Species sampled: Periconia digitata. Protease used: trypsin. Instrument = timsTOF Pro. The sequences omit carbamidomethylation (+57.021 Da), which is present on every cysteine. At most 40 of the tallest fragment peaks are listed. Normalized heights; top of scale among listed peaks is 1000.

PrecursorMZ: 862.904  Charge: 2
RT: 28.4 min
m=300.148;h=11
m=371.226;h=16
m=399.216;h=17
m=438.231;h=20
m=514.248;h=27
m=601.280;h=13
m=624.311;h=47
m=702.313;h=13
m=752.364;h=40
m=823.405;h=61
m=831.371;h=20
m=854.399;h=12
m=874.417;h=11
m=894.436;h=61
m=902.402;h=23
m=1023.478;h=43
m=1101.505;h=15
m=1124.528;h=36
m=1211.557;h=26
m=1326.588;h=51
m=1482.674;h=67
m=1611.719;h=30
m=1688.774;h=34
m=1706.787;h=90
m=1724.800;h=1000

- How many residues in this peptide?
  Its length is 16 residues.

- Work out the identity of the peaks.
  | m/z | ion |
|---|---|
| 438.231 | y4 |
| 624.311 | y5 |
| 752.364 | y6 |
| 823.405 | y7 |
| 894.436 | y8 |
| 1023.478 | y9 |
| 1124.528 | y10 |
| 1211.557 | y11 |
| 1326.588 | y12 |
| 1482.674 | y14 |
| 1611.719 | y15 |
| 300.148 | b3 |
| 399.216 | b4 |
| 514.248 | b5 |
| 601.280 | b6 |
| 702.313 | b7 |
| 831.371 | b8 |
| 902.402 | b9 |
| 1101.505 | b11 |
| 371.226 | a4 |
| 854.399 | p-NH3^2+ |
| 1724.800 | p |

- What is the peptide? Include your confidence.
  LEGVDSTEAAQWYAGK (confidence 99%)

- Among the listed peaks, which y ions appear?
  y4, y5, y6, y7, y8, y9, y10, y11, y12, y14 and y15.